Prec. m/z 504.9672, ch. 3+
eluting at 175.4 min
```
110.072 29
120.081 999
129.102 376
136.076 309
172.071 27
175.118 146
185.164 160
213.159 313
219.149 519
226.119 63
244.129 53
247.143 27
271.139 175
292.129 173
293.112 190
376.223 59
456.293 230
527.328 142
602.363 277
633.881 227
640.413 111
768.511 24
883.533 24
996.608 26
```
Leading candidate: FVNGVLDKLAPALR
Estimated confidence: 99%
Also possible: -
Formula: C70H117N19O18
Share of listed intensity explained: 68%
Backbone bonds with an ion: 8 of 13
Order not shown by the fragments: F1-V2, N3-V5, P11-L13
Annotated peaks:
imm. F: 120.081
int NG: 172.071
y1: 175.118
int VL-28: 185.164
int VL: 213.159
a2: 219.149
int DK: 244.129
b2: 247.143
int VNG: 271.139
y4: 456.293
y5: 527.328
y12^2: 633.881
y6: 640.413
y7: 768.511
y8: 883.533
y9: 996.608

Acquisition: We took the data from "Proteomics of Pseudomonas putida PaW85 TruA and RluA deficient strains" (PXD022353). This one is from Pseudomonas putida KT2440. Sample conditions: strain: PaW85 (KT2440 isogenic); material: whole cells; genotype: truA deletion; medium: M9 glucose + casamino acids; time: mid-log phase. Digest: trypsin. For these measurements the instrument was LTQ Orbitrap XL.